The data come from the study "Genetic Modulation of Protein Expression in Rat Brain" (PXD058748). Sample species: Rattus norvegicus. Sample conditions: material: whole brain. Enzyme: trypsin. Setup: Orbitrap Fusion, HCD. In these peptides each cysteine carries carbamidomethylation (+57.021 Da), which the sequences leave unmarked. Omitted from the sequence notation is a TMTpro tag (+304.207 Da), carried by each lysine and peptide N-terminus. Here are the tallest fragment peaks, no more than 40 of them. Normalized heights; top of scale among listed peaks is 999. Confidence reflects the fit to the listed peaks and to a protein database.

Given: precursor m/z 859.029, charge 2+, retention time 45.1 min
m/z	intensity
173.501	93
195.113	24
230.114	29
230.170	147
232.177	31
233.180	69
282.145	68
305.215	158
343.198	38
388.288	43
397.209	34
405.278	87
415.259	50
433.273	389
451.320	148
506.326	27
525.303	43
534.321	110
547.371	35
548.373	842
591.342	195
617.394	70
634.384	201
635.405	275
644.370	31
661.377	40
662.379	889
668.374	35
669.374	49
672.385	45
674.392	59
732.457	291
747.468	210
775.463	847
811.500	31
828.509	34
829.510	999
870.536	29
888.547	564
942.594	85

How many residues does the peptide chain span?
11 residues long.

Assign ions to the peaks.
451.320 y1 +K
548.373 y2 +P
635.405 y3 +S
732.457 y4 +P
829.510 y5 +P
415.259 y5++
942.594 y6 +L
433.273 b1 +Q
534.321 b2 +T
591.342 b3 +G
662.379 b4 +A
775.463 b5 +I
888.547 b6 +L
617.394 y3-H2O
811.500 y5-H2O
634.384 y10-NH3++
644.370 b4-H2O
870.536 b6-H2O
405.278 a1
506.326 a2
747.468 a5
195.113 int(PP)
230.114 int(TGA)
282.145 int(PPS)
343.198 int(TGAI)
305.215 tag ion

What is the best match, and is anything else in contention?
QTGAILPPSPK [secure]

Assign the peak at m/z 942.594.
The peak at m/z 942.594 belongs to y6, i.e. the last 6 residues (LPPSPK), charge 1+.